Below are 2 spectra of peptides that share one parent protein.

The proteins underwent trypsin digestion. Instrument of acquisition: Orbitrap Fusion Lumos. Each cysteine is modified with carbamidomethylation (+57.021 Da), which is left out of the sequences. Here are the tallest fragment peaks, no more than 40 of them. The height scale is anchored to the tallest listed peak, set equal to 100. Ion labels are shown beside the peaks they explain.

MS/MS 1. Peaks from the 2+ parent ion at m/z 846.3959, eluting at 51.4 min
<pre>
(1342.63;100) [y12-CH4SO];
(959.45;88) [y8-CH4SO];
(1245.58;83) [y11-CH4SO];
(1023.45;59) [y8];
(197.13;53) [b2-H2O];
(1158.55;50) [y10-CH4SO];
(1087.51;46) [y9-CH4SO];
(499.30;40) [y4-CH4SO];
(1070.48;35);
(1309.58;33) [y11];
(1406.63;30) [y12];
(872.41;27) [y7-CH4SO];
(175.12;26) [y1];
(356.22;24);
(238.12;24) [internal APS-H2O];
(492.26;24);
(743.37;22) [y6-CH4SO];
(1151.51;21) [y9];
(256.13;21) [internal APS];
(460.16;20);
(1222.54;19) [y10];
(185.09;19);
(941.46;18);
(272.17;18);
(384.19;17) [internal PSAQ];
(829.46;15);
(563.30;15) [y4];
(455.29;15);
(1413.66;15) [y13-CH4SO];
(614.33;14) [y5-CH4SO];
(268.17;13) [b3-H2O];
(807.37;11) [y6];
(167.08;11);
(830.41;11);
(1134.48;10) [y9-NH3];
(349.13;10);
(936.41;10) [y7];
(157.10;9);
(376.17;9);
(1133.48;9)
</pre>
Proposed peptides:
- LTAPSAQSEEDM(ox)QLR, 99%

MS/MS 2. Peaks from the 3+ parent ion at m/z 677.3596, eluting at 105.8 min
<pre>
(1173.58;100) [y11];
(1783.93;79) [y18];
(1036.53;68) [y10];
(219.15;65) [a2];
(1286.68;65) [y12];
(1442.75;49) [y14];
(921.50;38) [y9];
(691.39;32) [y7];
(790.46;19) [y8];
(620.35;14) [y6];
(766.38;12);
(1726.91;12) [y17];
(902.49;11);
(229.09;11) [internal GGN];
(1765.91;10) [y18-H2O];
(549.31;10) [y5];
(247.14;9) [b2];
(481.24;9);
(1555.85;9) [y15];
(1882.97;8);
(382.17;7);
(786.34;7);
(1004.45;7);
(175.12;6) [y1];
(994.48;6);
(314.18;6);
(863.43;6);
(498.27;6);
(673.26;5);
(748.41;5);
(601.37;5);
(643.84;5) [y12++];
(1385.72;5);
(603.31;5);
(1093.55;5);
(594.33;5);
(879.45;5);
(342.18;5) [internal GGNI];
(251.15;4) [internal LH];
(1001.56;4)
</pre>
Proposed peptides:
- FVGGNIGVLHDMVAAGFLGR, 99%

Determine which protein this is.
3-hydroxyacyl-CoA dehydrogenase C-terminal domain-containing protein (g.34300, A0A1B6F8H7, Cuerna arida).

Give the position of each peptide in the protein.
FVGGNIGVLHDMVAAGFLGR (191-210), LTAPSAQSEEDMQLR (241-255).

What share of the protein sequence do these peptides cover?
A total of 35 of 343 residues (10%).